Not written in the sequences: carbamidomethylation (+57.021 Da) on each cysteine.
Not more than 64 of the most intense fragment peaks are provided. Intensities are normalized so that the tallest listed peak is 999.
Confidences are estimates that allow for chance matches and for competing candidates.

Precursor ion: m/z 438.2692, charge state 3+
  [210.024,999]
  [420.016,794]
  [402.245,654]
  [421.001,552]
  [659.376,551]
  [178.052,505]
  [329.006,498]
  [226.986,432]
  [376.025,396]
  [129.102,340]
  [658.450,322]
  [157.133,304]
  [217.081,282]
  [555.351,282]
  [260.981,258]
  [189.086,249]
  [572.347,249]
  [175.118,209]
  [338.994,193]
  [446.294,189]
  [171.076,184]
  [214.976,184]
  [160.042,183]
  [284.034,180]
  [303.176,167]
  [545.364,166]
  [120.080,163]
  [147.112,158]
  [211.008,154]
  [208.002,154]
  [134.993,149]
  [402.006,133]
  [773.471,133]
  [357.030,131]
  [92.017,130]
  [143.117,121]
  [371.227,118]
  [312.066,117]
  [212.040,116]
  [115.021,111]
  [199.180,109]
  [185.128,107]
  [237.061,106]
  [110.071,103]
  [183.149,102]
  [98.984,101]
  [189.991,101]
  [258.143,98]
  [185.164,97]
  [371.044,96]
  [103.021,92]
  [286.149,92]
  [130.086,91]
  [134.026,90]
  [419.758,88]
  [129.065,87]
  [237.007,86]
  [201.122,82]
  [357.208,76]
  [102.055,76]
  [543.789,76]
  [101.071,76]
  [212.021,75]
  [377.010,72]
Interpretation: AIKEIVSGIVQR, almost certain
Mods: none
Calculated monoisotopic mass: 1311.7874 Da
Precursor error: -1.3 ppm
Matched intensity: 22%
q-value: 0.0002
Measured neutral mass: 1311.786 Da
Matched peaks:
  [210.024,999] unassigned
  [420.016,794] unassigned
  [402.245,654] y(3)
  [421.001,552] unassigned
  [659.376,551] y(6)
  [178.052,505] unassigned
  [329.006,498] unassigned
  [226.986,432] unassigned
  [376.025,396] unassigned
  [129.102,340] unassigned
  [658.450,322] unassigned
  [157.133,304] a(2)
  [217.081,282] unassigned
  [555.351,282] b(5)
  [260.981,258] unassigned
  [189.086,249] unassigned
  [572.347,249] y(5)
  [175.118,209] y(1)
  [338.994,193] unassigned
  [446.294,189] unassigned
  [171.076,184] unassigned
  [214.976,184] unassigned
  [160.042,183] unassigned
  [284.034,180] unassigned
  [303.176,167] y(2)
  [545.364,166] unassigned
  [120.080,163] unassigned
  [147.112,158] unassigned
  [211.008,154] unassigned
  [208.002,154] unassigned
  [134.993,149] unassigned
  [402.006,133] unassigned
  [773.471,133] unassigned
  [357.030,131] unassigned
  [92.017,130] unassigned
  [143.117,121] unassigned
  [371.227,118] b(7)²⁺
  [312.066,117] unassigned
  [212.040,116] unassigned
  [115.021,111] unassigned
  [199.180,109] unassigned
  [185.128,107] b(2)
  [237.061,106] unassigned
  [110.071,103] unassigned
  [183.149,102] unassigned
  [98.984,101] unassigned
  [189.991,101] unassigned
  [258.143,98] int SGI
  [185.164,97] unassigned
  [371.044,96] unassigned
  [103.021,92] unassigned
  [286.149,92] y(2)-NH3
  [130.086,91] unassigned
  [134.026,90] unassigned
  [419.758,88] unassigned
  [129.065,87] unassigned
  [237.007,86] unassigned
  [201.122,82] unassigned
  [357.208,76] unassigned
  [102.055,76] imm E
  [543.789,76] unassigned
  [101.071,76] imm Q
  [212.021,75] unassigned
  [377.010,72] unassigned

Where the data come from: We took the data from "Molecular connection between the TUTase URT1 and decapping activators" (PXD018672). The origin of the sample is Arabidopsis thaliana. The digestion used trypsin.